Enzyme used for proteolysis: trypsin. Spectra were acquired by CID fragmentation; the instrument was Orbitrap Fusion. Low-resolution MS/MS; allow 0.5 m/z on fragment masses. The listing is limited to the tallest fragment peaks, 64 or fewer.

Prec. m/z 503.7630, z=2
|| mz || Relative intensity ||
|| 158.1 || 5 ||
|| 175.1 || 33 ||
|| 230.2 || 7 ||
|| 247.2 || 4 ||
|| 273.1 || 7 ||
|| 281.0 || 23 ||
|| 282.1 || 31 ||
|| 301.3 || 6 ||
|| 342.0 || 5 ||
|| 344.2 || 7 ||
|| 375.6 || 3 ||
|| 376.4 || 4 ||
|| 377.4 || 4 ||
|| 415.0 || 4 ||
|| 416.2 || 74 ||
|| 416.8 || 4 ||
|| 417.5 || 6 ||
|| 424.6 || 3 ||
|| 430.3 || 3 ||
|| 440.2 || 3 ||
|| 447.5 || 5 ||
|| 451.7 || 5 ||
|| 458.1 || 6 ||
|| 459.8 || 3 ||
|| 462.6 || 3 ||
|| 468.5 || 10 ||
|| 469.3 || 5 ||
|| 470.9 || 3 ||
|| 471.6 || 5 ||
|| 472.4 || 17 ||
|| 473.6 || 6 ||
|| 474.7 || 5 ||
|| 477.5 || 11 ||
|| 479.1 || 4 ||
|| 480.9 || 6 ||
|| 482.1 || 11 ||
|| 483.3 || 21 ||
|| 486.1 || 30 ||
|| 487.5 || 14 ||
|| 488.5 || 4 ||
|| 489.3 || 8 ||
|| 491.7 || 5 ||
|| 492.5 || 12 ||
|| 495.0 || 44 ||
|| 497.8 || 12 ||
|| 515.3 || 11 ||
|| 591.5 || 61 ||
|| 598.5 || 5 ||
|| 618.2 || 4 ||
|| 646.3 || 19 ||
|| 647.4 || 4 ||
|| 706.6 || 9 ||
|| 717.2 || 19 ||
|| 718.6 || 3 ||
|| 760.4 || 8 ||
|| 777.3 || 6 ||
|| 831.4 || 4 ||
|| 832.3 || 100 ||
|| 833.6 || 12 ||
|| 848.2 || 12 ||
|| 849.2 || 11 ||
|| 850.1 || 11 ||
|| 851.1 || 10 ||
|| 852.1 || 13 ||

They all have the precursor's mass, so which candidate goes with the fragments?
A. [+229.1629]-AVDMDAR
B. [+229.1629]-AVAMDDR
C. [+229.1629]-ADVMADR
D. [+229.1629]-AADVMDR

Option C. The number of matched b and y ions is 7 for A, 6 for B, 10 for C and 6 for D.

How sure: almost certain, 99%
Matched peaks: y1 +R 175.1, y5 591.5, b1 +[+229.1629]-A 301.3, b2 +D 416.2, b3 +V 515.3, b4 +M 646.3, b5 +A 717.2, b6 +D 832.3, y1-NH3 158.1, y3-NH3 344.2, parent-H2O²⁺ 495.0, b4 isotope 647.4